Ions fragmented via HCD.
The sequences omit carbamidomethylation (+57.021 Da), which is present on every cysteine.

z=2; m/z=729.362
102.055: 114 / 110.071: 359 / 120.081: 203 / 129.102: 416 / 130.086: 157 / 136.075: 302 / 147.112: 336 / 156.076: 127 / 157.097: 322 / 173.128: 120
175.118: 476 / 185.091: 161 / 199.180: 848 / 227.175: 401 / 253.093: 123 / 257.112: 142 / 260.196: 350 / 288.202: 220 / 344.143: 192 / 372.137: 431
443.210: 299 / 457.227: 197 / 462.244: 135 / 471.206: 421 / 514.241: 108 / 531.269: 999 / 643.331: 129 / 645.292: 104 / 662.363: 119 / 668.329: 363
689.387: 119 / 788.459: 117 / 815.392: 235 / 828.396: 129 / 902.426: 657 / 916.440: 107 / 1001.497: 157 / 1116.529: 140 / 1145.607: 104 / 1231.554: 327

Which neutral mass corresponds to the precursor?
Evaluating 2 × (m/z − 1.00728) gives 1456.709 Da.

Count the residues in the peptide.
It has 12 residues.

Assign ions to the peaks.
y1 = 175.118; y4 = 531.269; y5 = 668.329; y6 = 815.392; y7 = 902.426; y8 = 1001.497; y9 = 1116.529; y10 = 1231.554; b2 = 227.175; b4 = 457.227; b6 = 643.331; y4-NH3 = 514.241; y7-NH3 2+ = 443.210; a2 = 199.180; int LDD = 344.143; imm(H) = 110.071; imm(F) = 120.081

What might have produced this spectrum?
LLDDVSFHPCVR 99%

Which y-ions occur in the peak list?
y1, y4, y5, y6, y7, y8, y9 and y10.

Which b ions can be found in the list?
b2, b4 and b6.

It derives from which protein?
AP-3 complex subunit mu-2 (AP3M2, P53677), residues 227 to 238.